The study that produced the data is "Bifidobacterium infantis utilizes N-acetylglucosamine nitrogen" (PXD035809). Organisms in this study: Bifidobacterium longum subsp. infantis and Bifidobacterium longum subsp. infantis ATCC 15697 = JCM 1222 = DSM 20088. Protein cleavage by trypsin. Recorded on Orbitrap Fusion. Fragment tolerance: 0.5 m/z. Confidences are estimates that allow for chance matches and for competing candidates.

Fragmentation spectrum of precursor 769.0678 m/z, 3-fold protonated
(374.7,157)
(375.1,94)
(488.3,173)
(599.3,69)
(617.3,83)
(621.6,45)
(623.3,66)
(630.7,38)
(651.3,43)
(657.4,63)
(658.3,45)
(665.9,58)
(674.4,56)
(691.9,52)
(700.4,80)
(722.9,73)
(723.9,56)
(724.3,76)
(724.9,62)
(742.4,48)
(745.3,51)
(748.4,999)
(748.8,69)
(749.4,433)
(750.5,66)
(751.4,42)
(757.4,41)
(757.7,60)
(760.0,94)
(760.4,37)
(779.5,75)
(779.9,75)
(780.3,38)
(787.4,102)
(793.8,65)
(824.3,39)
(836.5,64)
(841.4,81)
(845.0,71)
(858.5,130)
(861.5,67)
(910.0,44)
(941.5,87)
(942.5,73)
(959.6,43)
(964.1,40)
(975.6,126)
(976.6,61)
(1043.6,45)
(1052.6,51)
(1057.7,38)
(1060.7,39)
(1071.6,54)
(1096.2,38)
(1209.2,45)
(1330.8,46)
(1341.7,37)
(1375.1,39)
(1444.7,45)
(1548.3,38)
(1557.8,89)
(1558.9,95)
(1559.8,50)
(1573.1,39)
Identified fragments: y5 651.3; y6 +P 748.4; y6(2+) 374.7; y7 +L 861.5; y8 +N 975.6; y11(2+) +QAA 623.3; y13(2+) +TT 724.3; y14(2+) +A 760.0; y16(2+) +GL 845.0; b3 +IFN 375.1; b5 +LE 617.3; b6 +G 674.4; b7 +L 787.4; b8 +A 858.5; b9 +T 959.6; b10 +T 1060.7; b13 +QAA 1330.8; b14 +N 1444.7; b14(2+) 722.9; b15 +L 1557.8; b15(2+) 779.5; b5-H2O 599.3; b8-NH3 841.4; b9-H2O 941.5; y4 or b4 488.3; y8 iso1 976.6; b15 iso1 1558.9
Top hit: IFNLEGLATTQAANLPYGQQR (99%)
Molecular formula: C102H161N29O32 | Calculated mass: 2304.1862 Da | Protein: ABC transporter related (Blon_0580, B7GPG1) | Location: 143-163 | Taxon: Bifidobacterium longum